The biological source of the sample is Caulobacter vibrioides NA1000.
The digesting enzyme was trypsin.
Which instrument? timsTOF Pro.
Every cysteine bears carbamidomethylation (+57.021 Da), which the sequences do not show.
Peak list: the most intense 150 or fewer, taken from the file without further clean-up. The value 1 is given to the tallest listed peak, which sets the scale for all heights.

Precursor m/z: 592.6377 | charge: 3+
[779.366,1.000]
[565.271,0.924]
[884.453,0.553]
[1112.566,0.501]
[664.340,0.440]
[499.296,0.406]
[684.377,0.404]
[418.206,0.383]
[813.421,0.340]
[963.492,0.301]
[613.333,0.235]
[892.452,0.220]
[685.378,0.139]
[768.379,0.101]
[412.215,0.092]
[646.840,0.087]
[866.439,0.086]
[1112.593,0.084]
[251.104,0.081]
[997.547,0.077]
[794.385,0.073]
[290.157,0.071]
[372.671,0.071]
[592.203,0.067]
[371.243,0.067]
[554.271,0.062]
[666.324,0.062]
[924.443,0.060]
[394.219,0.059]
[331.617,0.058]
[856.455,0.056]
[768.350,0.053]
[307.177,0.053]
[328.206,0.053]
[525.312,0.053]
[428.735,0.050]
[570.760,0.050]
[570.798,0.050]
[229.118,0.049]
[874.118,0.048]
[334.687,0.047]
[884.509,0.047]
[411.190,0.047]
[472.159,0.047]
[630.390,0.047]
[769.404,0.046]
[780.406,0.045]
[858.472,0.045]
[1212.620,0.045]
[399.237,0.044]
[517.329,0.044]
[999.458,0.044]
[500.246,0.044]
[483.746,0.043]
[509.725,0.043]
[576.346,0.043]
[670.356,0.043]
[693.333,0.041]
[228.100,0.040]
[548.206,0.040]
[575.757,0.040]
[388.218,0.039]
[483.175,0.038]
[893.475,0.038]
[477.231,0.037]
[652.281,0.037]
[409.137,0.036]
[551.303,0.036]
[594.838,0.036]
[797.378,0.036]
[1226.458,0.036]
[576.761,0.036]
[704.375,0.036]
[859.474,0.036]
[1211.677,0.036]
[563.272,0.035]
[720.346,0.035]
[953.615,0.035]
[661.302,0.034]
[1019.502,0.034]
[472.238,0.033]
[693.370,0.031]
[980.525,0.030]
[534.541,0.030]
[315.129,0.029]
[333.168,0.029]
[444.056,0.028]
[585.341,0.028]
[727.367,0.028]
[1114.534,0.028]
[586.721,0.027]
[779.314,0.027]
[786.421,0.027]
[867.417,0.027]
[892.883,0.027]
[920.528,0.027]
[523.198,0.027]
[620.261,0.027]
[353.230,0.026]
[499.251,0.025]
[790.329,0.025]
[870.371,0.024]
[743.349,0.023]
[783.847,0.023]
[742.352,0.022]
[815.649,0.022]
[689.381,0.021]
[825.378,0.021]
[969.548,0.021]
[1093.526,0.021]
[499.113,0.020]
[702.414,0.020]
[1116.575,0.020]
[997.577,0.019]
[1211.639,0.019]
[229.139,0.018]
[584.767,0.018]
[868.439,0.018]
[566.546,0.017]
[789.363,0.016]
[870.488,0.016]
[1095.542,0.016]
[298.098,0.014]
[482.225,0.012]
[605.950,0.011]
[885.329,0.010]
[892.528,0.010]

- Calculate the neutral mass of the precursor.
  The expression (m/z − 1.00728) × 3 evaluates to 1774.891 Da.

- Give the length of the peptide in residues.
  Length: 16 residues.

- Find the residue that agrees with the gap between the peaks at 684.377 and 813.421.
  Measured gap 129.044 versus residue mass 129.043: a match to glutamate (E).

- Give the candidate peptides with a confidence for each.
  1) RTLQNAEAIDVFGEGR [almost certain, 99%]

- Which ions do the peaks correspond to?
  418.206 [y4]; 565.271 [y5]; 664.340 [y6]; 779.366 [y7]; 892.452 [y8]; 963.492 [y9]; 371.243 [b3]; 499.296 [b4]; 613.333 [b5]; 307.177 [b5^2+]; 684.377 [b6]; 813.421 [b7]; 884.453 [b8]; 997.547 [b9]; 1112.566 [b10]; 1211.639 [b11]; 353.230 [b3-H2O]; 866.439 [b8-H2O]; 867.417 [b8-NH3]; 980.525 [b9-NH3]; 1095.542 [b10-NH3]; 585.341 [a5]; 969.548 [a9]; 229.118 [int ID]; 315.129 [int NAE]; 685.378 [b6 13C]

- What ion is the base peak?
  Ion y7 is the peak at m/z 779.366: the last 7 residues (DVFGEGR), charge 1+.

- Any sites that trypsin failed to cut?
  1, after R1.

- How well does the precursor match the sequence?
  By calculation the m/z is 592.6393, which means an error of -2.8 ppm.

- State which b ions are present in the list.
  b3, b4, b5, b6, b7, b8, b9, b10 and b11.